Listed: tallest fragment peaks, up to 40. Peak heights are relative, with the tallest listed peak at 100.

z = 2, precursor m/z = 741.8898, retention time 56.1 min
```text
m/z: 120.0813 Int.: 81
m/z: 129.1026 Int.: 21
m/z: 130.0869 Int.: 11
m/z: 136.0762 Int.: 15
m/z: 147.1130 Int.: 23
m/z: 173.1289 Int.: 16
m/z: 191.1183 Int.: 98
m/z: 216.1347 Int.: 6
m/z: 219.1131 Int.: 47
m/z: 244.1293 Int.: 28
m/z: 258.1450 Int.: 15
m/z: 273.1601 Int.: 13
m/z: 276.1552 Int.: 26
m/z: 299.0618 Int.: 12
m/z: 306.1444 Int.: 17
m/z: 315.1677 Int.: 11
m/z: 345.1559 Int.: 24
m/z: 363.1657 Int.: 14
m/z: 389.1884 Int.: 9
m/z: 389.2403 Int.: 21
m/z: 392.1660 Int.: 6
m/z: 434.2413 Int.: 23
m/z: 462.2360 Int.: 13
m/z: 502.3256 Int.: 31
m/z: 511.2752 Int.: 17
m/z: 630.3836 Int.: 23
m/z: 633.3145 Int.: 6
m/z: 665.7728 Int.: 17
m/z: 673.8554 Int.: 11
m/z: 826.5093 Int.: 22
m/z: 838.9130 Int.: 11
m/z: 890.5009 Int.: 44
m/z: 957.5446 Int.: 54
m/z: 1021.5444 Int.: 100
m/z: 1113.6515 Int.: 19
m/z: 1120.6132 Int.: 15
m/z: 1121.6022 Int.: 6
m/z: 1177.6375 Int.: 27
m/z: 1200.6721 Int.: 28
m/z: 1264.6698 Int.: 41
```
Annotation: 1021.54 = y8+, 191.12 = a2+, 120.08 = F immonium, 957.54 = y8-CH4SO+, 219.11 = b2+, 890.50 = y7+, 1264.67 = y11+, 502.33 = y4+, 1200.67 = y11-CH4SO+, 244.13 = internal SGV, 1177.64 = y10+, 276.16 = y2+, 345.16 = b4-H2O+, 147.11 = y1+, 434.24 = a5+, 630.38 = y5+, 826.51 = y7-CH4SO+, 129.10 = y1-H2O+, 389.24 = y3+, 511.28 = y8++, 306.14 = b3+, 258.15 = y2-H2O+, 1120.61 = y9+, 363.17 = b4+, 462.24 = b5+, 130.09 = y1-NH3+, 389.19 = internal M[Oxidation]LQ, 392.17 = internal MM[Oxidation]L
Candidates:
1) AFSGVMM[Oxidation]LQLLEK, 0.99
Modified residues: oxidation on M7 | Chemical formula: C66H111N15O19S2 | Calculated monoisotopic mass: 1481.7622 Da | Error: +1.9 ppm | Protein match: Ethylmalonyl-CoA decarboxylase (ECHDC1, Q9NTX5) | Neutral mass: 1481.765 Da

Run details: The sample originates from Homo sapiens. Fragmentation used: HCD.